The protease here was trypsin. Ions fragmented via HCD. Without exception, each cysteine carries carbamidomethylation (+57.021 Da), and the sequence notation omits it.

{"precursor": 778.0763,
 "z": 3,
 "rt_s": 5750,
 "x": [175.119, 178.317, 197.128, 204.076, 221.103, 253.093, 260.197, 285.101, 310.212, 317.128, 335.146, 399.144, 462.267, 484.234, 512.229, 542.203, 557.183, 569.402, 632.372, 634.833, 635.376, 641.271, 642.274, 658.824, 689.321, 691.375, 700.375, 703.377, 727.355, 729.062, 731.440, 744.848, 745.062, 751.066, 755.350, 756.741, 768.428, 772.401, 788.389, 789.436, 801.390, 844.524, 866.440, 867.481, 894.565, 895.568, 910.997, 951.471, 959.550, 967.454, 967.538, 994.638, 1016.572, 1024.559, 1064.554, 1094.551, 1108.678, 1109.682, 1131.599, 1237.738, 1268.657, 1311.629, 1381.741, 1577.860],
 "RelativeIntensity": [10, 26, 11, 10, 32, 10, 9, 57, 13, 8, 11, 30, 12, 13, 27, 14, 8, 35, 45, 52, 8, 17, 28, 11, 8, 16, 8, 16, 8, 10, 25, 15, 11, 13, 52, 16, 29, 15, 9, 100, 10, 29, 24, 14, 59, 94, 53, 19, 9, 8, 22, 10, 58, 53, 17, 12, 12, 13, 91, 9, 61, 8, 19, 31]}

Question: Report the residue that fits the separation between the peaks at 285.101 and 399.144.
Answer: Gap 114.043: asparagine (N), residue mass 114.043.

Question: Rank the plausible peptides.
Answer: M(+15.99)HNISGVPVLHDGDLVGIVTSR
Confidence: 0.99

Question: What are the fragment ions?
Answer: y1 = 175.119 | int(VP) = 197.128 | b2-CH4SO = 221.103 | int(HD) = 253.093 | b2 = 285.101 | int(PVL) = 310.212 | b3-CH4SO = 335.146 | b3 = 399.144 | y4 = 462.267 | a4 = 484.234 | b4 = 512.229 | y6 = 632.372 | y12^2 = 634.833 | b12^2 = 658.824 | y13^2 = 691.375 | a7 = 727.355 | y21^3 = 729.062 | y7 = 731.440 | b14^2 = 744.848 | b7 = 755.350 | precursor-CH4SO^3 = 756.741 | precursor-NH3^3 = 772.401 | y15^2 = 789.436 | b15^2 = 801.390 | y8 = 844.524 | y17^2 = 867.481 | y18^2 = 910.997 | b9 = 951.471 | y9 = 959.550 | y19^2 = 967.538 | y10 = 1016.572 | y20^2 = 1024.559 | b10 = 1064.554 | y11 = 1131.599 | y12 = 1268.657 | y13 = 1381.741 | y15 = 1577.860